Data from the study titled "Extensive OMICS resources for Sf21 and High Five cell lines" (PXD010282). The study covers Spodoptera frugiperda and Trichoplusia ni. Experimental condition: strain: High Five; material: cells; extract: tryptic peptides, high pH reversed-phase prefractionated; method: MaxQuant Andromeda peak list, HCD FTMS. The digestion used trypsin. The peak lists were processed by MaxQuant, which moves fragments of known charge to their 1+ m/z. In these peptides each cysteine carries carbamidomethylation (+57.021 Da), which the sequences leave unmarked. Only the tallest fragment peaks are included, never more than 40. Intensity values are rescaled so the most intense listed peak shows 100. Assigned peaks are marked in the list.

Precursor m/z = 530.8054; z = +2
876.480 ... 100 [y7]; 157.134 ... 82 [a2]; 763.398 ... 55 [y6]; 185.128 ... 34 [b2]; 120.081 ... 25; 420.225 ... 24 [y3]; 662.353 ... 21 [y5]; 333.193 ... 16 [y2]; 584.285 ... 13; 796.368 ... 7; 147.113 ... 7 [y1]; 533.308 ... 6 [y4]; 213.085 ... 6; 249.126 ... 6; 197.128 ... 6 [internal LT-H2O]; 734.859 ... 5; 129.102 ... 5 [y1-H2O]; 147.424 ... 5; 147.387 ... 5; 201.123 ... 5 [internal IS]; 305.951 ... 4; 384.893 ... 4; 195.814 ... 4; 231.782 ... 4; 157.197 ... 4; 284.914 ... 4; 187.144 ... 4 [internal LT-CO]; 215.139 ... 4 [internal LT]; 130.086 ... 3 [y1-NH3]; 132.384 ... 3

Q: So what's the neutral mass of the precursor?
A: Computed: 1059.596 Da. Method: (m/z − 1.00728) × 2.

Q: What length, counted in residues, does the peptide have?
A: 9 residues in total.

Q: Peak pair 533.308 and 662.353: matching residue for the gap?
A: That is a gap of 129.045, so it matches glutamate (E) (residue mass 129.043).

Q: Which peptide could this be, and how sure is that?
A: AILTEISWK (99%)

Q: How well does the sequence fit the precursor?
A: The computed m/z is 530.8055; the error is therefore -0.2 ppm.